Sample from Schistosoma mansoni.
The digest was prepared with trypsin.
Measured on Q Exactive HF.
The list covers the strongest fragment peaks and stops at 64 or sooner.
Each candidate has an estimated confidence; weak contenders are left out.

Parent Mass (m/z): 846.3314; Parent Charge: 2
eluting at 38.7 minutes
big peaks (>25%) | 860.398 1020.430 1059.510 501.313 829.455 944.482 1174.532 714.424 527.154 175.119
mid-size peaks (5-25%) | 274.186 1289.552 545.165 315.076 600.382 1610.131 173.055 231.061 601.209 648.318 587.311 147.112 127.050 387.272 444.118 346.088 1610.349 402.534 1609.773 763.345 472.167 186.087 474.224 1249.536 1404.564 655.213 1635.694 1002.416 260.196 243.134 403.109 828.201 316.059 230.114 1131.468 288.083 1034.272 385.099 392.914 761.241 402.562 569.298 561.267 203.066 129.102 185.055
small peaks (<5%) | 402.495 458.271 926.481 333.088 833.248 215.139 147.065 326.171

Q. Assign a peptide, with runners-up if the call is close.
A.
* GDDDDDDDDNVNIVR: almost certain, 99%

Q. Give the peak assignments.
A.
b2	173.055
y1	175.119
int(DD-CO)	203.066
int(DD)	231.061
y2	274.186
b3	288.083
int(DDD)	346.088
b4-H2O	385.099
y3	387.272
b4	403.109
y4	501.313
y5	600.382
y6	714.424
y7	829.455
y8	944.482
y9	1059.510
y10	1174.532
y11	1289.552

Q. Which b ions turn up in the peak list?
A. b2, b3 and b4.

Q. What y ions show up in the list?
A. y1, y2, y3, y4, y5, y6, y7, y8, y9, y10 and y11.

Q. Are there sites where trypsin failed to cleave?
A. Zero.

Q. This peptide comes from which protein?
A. Transporter (A0A3Q0KM03), residues 747 to 761.